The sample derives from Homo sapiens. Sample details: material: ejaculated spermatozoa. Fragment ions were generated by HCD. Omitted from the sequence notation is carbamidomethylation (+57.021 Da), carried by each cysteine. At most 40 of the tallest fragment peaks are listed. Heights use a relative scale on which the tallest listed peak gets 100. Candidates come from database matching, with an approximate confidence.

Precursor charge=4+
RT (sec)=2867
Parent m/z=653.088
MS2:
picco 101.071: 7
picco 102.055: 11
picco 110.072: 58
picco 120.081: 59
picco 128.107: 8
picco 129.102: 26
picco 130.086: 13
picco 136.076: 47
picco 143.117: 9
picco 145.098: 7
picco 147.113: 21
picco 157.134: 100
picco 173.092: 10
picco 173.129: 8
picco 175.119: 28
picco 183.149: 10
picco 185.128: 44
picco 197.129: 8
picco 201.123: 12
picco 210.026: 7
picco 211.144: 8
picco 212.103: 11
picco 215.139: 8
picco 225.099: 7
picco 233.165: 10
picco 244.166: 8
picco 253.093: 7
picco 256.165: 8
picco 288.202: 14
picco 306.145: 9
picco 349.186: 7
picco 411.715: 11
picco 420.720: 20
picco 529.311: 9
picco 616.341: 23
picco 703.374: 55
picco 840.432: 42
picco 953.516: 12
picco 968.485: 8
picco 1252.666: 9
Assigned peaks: {"a2": 157.134, "F immonium": 120.081, "H immonium": 110.072, "y7": 703.374, "b2": 185.128, "y8": 840.432, "y1": 175.119, "y6": 616.341, "y8^2": 420.720, "y2": 288.202, "y9": 953.516, "int(TV)": 201.123, "y8-H2O^2": 411.715, "int(AT)": 173.092, "y5": 529.311, "y12": 1252.666, "int(TGF)": 306.145, "b3": 256.165, "int(TV-CO)": 173.129, "y19^2": 968.485, "int(AT-CO)": 145.098, "int(HS)": 225.099}
First choice: AIATGFLDSGHSTVADLLHSSGPSLR
Confidence: very likely
PTMs: none; Formula: C113H181N33O38; Monoisotopic mass: 2608.3245 Da; Share of listed intensity explained: 71%; Source protein: Testis-expressed protein 44 (TEX44, Q53QW1); Protein positions: 304-329